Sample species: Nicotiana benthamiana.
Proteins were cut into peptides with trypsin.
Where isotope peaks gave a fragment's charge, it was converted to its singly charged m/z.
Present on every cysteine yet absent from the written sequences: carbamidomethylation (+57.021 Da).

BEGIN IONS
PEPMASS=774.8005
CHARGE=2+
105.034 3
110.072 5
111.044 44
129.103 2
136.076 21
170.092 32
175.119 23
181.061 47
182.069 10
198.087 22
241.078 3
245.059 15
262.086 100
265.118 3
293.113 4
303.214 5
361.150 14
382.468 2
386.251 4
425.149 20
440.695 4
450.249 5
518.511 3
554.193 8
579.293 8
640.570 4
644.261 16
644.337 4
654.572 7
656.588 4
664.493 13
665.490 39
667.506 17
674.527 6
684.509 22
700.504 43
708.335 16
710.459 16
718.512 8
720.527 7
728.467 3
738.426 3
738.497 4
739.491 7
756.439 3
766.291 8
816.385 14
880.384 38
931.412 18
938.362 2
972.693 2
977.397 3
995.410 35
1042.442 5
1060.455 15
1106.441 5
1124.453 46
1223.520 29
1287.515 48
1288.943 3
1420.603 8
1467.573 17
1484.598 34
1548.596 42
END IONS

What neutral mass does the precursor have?
The calculation (m/z − 1.00728) × 2 returns 1547.586 Da.

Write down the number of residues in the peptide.
The peptide is 12 residues long.

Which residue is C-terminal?
Arginine, R.

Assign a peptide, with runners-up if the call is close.
NM[Oxidation]YEDGDEEM[Oxidation]KR - 0.99

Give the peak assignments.
175.119 is y1, 303.214 is y2, 450.249 is y3, 579.293 is y4, 708.335 is y5, 880.384 is y7, 440.695 is y7^2, 995.410 is y8, 1124.453 is y9, 1287.515 is y10, 644.261 is y10^2, 262.086 is b2, 425.149 is b3, 554.193 is b4, 386.251 is y3-CH4SO, 644.337 is y5-CH4SO, 816.385 is y7-CH4SO, 931.412 is y8-CH4SO, 977.397 is y8-H2O, 1060.455 is y9-CH4SO, 1106.441 is y9-H2O, 1223.520 is y10-CH4SO, 198.087 is b2-CH4SO, 245.059 is b2-NH3, 361.150 is b3-CH4SO, 766.291 is precursor-NH3^2, 1548.596 is precursor, 265.118 is internal YE-CO, 293.113 is internal YE, 136.076 is imm. Y

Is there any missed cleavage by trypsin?
1 left uncut: after K11.

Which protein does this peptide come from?
Calcyclin-binding protein (LOC104233551, A0A1U7X339, Nicotiana sylvestris), residues 186 to 197; the same sequence is also encoded elsewhere (other genes: 1).

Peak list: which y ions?
y1, y2, y3, y4, y5, y7, y8, y9 and y10.